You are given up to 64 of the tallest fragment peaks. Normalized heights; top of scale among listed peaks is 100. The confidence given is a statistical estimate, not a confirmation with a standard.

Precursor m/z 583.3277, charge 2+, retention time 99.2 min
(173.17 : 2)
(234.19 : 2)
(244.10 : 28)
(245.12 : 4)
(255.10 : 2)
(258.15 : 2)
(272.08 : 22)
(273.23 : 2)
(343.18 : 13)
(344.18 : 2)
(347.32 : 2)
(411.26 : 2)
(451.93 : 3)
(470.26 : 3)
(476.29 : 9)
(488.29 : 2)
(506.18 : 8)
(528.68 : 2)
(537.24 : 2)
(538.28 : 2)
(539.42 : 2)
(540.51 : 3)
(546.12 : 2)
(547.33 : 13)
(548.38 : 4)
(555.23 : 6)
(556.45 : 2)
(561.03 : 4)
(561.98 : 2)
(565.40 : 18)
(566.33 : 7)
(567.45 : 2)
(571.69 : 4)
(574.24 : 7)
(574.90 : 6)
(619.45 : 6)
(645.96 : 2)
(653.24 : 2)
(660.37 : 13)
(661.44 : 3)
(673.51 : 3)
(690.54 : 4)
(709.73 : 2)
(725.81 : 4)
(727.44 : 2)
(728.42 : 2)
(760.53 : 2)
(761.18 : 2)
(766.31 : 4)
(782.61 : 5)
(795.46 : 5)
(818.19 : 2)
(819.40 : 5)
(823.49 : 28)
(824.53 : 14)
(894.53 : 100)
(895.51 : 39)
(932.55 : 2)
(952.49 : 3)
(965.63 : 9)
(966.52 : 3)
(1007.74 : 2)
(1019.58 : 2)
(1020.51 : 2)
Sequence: [Carbamidomethyl]-TLAYLAELSK
Posterior probability: 0.80
Lower-ranked matches: nothing close
Measured neutral mass: 1164.641 Da
Peak identities: [(234.19, "y2"), (347.32, "y3"), (476.29, "y4"), (547.33, "y5"), (660.37, "y6"), (823.49, "y7"), (894.53, "y8"), (272.08, "b2"), (343.18, "b3"), (506.18, "b4"), (619.45, "b5"), (690.54, "b6"), (819.40, "b7"), (932.55, "b8"), (1019.58, "b9"), (244.10, "a2"), (548.38, "y5+i"), (661.44, "y6+i"), (824.53, "y7+i"), (895.51, "y8+i")]

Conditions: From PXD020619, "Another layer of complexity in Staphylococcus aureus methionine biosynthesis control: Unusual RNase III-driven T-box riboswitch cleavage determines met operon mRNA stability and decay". The sample material stems from Staphylococcus aureus subsp. aureus str. Newman. The sample: strain: Newman; material: cells; medium: chemically defined medium without methionine; treatment: methionine addition after methionine deprivation; dose: 10 mM methionine; time: 60 min after methionine addition; method: Orbitrap Elite, label-free. The digesting enzyme was trypsin. Fragmentation | CID. The fragment scans are low resolution (about ±0.5 m/z).